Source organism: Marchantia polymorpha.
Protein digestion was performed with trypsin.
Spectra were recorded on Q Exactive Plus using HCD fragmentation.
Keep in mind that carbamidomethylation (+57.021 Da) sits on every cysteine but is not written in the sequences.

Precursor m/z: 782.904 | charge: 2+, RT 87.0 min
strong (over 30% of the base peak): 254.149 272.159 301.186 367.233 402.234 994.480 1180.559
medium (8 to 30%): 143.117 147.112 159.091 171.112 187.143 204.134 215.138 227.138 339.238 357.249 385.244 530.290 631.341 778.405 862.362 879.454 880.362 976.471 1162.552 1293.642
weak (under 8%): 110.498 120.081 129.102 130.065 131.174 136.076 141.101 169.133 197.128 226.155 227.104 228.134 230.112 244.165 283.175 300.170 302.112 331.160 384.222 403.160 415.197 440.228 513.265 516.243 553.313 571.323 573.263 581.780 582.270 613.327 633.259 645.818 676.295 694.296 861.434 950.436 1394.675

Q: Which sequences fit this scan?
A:
- GLTIWDTFTQTPGK (99%)

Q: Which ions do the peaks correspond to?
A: 120.08 (imm. F); 129.10 (y1-H2O); 143.12 (a2); 147.11 (y1); 159.09 (imm. W); 171.11 (b2); 187.14 (internal LT-CO); 197.13 (internal LT-H2O); 204.13 (y2); 215.14 (internal LT); 230.11 (internal TQ); 244.17 (a3); 254.15 (b3-H2O); 272.16 (b3); 283.18 (y3-H2O); 300.17 (internal IW); 301.19 (y3); 302.11 (internal WD); 331.16 (internal TQT); 357.25 (a4); 367.23 (b4-H2O); 384.22 (y4-H2O); 385.24 (b4); 402.23 (y4); 403.16 (internal WDT); 415.20 (internal IWD); 440.23 (y8²⁺); 513.27 (y5-NH3); 516.24 (internal TIWD); 530.29 (y5); 553.31 (b5-H2O); 571.32 (b5); 581.78 (y10-H2O²⁺); 582.27 (y10-NH3²⁺); 613.33 (y6-H2O); 631.34 (y6); 778.41 (y7); 879.45 (y8); 976.47 (y9-H2O); 994.48 (y9); 1162.55 (y10-H2O); 1180.56 (y10); 1293.64 (y11)

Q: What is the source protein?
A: Beta-glucosidase (AXG93_115s1620, A0A176W777), residues 100 to 113; it is shared, with other genes numbering 1.

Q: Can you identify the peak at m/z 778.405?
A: m/z 778.405 corresponds to y7, i.e. the last 7 residues (FTQTPGK), charge 1+.